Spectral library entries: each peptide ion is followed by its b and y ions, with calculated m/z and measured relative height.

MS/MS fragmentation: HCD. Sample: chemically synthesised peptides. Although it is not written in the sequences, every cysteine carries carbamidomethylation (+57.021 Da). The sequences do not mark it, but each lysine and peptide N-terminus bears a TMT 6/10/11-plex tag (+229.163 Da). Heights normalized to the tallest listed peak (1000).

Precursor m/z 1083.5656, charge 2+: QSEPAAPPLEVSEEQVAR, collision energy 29
'175.119': 80 y1
'246.156': 20 y2
'345.224': 20 y3
'358.229': 210 b1
'445.261': 140 b2
'473.283': 80 y4
'574.303': 730 b3
'602.326': 70 y5
'671.356': 50 b4
'677.354': 90 y12^2
'731.368': 10 y6
'742.393': 290 b5
'796.918': 20 y15^2
'813.430': 860 b6
'818.400': 60 y7
'910.483': 30 b7
'917.469': 100 y8
'1046.511': 40 y9
'1120.620': 20 b9
'1249.663': 50 b10
'1256.648': 100 y11
'1348.731': 30 b11
'1353.701': 1000 y12
'1424.738': 130 y13
'1435.763': 20 b12
'1495.775': 50 y14
'1564.806': 20 b13
'1592.828': 690 y15
'1693.848': 30 b14
'1721.870': 50 y16
'1808.902': 140 y17
'1992.012': 20 b17

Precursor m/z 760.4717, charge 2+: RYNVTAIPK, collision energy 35
'376.276': 200 y1
'386.271': 150 b1
'467.769': 60 b6^2
'473.328': 1000 y2
'524.311': 30 b7^2
'549.335': 20 b2
'586.413': 60 y3
'657.450': 50 y4
'663.378': 60 b3
'758.497': 60 y5
'762.446': 30 b4
'863.494': 40 b5
'934.531': 150 b6
'1047.615': 290 b7
'1134.672': 40 y8
'1144.668': 20 b8

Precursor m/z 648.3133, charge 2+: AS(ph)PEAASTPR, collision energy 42
'175.119': 320 y1
'272.172': 500 y2
'301.207': 600 b1
'373.219': 80 y3
'460.251': 100 y4
'468.206': 160 b2
'531.289': 130 y5
'602.326': 440 y6
'694.301': 140 b4
'731.368': 40 y7
'765.338': 80 b5
'828.421': 1000 y8
'836.375': 40 b6

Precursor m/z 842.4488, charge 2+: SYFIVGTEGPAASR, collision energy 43
'175.119': 470 y1
'262.151': 100 y2
'317.202': 960 b1
'333.188': 80 y3
'404.225': 30 y4
'480.266': 880 b2
'501.278': 130 y5
'558.299': 610 y6
'627.334': 1000 b3
'687.342': 60 y7
'740.418': 480 b4
'788.390': 30 y8
'839.486': 150 b5
'845.411': 140 y9
'896.508': 90 b6
'944.480': 100 y10
'997.556': 30 b7
'1057.564': 60 y11
'1126.598': 20 b8
'1183.620': 30 b9
'1204.632': 30 y12
'1509.779': 20 b13

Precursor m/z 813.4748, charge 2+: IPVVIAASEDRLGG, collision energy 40
'246.145': 20 y3
'343.254': 1000 b1
'402.246': 610 y4
'440.307': 70 b2
'517.273': 220 y5
'539.375': 130 b3
'638.444': 200 b4
'646.315': 20 y6
'690.906': 10 b11^2
'733.348': 70 y7
'751.528': 70 b5
'804.385': 100 y8
'822.565': 60 b6
'875.422': 160 y9
'893.602': 30 b7
'980.634': 10 b8
'988.506': 160 y10
'1087.574': 130 y11
'1186.643': 60 y12
'1283.695': 970 y13

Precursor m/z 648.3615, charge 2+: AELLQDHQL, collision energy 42
'132.102': 120 y1
'260.160': 60 y2
'301.207': 280 b1
'397.219': 80 y3
'430.250': 920 b2
'512.246': 20 y4
'518.785': 150 b7^2
'543.334': 1000 b3
'582.814': 40 b8^2
'656.418': 530 b4
'784.477': 200 b5
'899.504': 700 b6
'1036.562': 10 b7

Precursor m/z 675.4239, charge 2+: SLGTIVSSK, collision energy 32
'317.202': 880 b1
'376.276': 650 y1
'430.286': 720 b2
'463.308': 340 y2
'487.308': 380 b3
'517.326': 20 y8^2
'550.340': 970 y3
'588.355': 660 b4
'649.408': 1000 y4
'701.440': 680 b5
'762.492': 320 y5
'800.508': 460 b6
'863.540': 150 y6
'887.540': 140 b7
'920.561': 510 y7
'974.572': 120 b8
'1033.646': 240 y8

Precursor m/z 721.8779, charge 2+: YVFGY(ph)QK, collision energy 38
'376.276': 420 y1
'393.234': 1000 b1
'476.231': 20 y5^2
'492.302': 670 b2
'504.334': 180 y2
'639.370': 260 b3
'696.392': 150 b4
'747.364': 70 y3
'804.385': 350 y4
'939.422': 110 b5
'951.454': 410 y5
'1050.522': 230 y6
'1067.480': 90 b6

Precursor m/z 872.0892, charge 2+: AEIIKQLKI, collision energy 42
'301.207': 400 b1
'430.250': 1000 b2
'489.360': 330 y2
'507.342': 110 b5^2
'543.334': 810 b3
'600.926': 110 y6^2
'602.444': 230 y3
'656.418': 520 b4
'721.989': 100 y8^2
'730.502': 320 y4
'806.542': 140 b8^2
'1013.676': 390 b5
'1087.760': 200 y5
'1141.734': 370 b6
'1200.844': 190 y6
'1254.819': 150 b7

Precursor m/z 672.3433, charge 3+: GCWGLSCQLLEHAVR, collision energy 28
'175.119': 430 y1
'241.645': 160 y4^2
'274.187': 170 y2
'306.167': 60 y5^2
'345.224': 190 y3
'362.709': 310 y6^2
'419.251': 190 y7^2
'447.222': 70 b2
'482.283': 490 y4
'483.280': 180 y8^2
'563.295': 230 y9^2
'606.811': 440 y10^2
'611.326': 740 y5
'633.302': 90 b3
'663.353': 310 y11^2
'690.323': 660 b4
'724.410': 1000 y6
'803.407': 760 b5
'835.903': 130 b12^2
'837.494': 480 y7
'871.421': 160 b13^2
'890.439': 380 b6
'920.955': 150 b14^2
'965.553': 260 y8
'1050.470': 130 b7
'1125.583': 100 y9
'1178.528': 140 b8
'1212.615': 120 y10

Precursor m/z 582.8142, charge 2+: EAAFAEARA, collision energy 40
'246.156': 620 y2
'317.193': 890 y3
'359.213': 410 b1
'430.250': 300 b2
'501.287': 910 b3
'648.355': 1000 b4
'664.341': 150 y6
'719.393': 830 b5
'735.378': 390 y7
'806.416': 440 y8
'848.435': 500 b6
'919.472': 160 b7